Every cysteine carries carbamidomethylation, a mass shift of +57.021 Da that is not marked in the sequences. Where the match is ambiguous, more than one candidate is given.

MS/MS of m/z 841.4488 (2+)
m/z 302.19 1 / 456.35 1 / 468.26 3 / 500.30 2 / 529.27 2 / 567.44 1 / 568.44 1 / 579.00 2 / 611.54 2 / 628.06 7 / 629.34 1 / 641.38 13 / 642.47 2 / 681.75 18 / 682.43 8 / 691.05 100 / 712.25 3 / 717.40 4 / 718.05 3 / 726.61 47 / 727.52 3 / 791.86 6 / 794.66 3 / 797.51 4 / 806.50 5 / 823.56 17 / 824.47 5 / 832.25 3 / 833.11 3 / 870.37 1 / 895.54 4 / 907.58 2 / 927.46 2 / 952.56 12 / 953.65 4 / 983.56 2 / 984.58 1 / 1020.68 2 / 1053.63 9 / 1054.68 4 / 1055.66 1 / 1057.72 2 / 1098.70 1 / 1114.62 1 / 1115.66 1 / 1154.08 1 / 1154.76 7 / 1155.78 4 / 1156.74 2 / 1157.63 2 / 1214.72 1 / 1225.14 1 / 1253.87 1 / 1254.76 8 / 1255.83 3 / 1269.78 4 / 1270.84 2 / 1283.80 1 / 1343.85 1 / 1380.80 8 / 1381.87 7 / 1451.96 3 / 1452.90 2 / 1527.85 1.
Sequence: VMAPETTGTINVEALK[+8.0142]
How sure: very strong
Other contenders: none close
PTMs: a heavy SILAC label on K16; Chemical formula: C66[13C]6H124N16[15N]2O25S; Calculated monoisotopic mass: 1680.8848 Da; Precursor mass error: -1.0 ppm; Explained intensity: 62%; Protein match: Ribonuclease Z (rnz, A6QH51); Location: 150-165
Annotated peaks: b3 = 302.19 | y4 = 468.26 | a5 = 500.30 | y5 = 567.44 | b6 = 629.34 | y13^2 = 691.05 | b7-H2O = 712.25 | y14-H2O^2 = 717.40 | y14^2 = 726.61 | y7 = 794.66 | y8 = 895.54 | y9 = 952.56 | y9 13C = 953.65 | b10-H2O = 983.56 | b10-H2O 13C = 984.58 | y10 = 1053.63 | y10 13C = 1054.68 | y11 = 1154.76 | y11 13C = 1155.78 | y13 = 1380.80 | y13 13C = 1381.87 | y14 = 1451.96 | y14 13C = 1452.90 | b15 = 1527.85

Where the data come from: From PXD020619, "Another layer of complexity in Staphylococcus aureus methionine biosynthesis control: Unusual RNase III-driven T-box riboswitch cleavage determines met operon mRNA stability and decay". Sample species: Staphylococcus aureus subsp. aureus str. Newman. The sample: strain: Newman; material: cells; medium: chemically defined medium without methionine; treatment: methionine addition after methionine deprivation; dose: 10 mM methionine. Digested with trypsin. Fragment m/z values are accurate only to about 0.5.